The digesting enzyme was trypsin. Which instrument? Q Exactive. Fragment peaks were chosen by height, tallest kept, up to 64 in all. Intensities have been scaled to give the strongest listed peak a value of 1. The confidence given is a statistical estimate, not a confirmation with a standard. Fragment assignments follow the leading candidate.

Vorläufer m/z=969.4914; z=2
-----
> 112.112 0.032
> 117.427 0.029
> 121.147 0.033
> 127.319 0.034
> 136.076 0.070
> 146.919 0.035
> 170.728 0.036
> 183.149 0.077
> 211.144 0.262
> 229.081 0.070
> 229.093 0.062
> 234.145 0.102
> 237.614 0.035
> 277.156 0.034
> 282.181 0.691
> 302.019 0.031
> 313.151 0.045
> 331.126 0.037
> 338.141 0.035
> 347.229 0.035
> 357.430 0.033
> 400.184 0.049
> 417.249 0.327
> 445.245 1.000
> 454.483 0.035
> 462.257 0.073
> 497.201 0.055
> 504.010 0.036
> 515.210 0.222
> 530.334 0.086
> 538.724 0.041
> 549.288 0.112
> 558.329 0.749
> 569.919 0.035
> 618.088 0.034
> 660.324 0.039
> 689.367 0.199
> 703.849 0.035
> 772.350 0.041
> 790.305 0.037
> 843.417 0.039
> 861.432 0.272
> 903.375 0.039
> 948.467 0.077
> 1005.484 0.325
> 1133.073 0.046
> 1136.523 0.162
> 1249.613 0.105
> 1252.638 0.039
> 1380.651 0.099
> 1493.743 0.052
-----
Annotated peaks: 234.145 [y2 +SK], 347.229 [y3 +I], 462.257 [y4 +D], 549.288 [y5 +S], 861.432 [y8 +PSQ], 948.467 [y9 +S], 1005.484 [y10 +G], 1136.523 [y11 +M], 1249.613 [y12 +L], 1380.651 [y13 +M], 1493.743 [y14 +L], 211.144 [b2 +(+26.02)-LA], 282.181 [b3 +A], 445.245 [b4 +Y], 558.329 [b5 +L], 689.367 [b6 +M], 660.324 [y6-NH3], 843.417 [y8-H2O], 112.112 [a1], 183.149 [a2], 417.249 [a4], 530.334 [a5], 277.156 [int(YL)], 313.151 [int(PSQ)], 331.126 [int(QSD)], 400.184 [int(SPSQ)], 515.210 [int(PSQSD)], 136.076 [imm. Y]
Interpretation: (+26.02)-LAAYLMLMGSPSQSDISK, strong
Calculated mass: 1936.9638 Da | Precursor mass error: +2.3 ppm | Share of listed intensity explained: 86%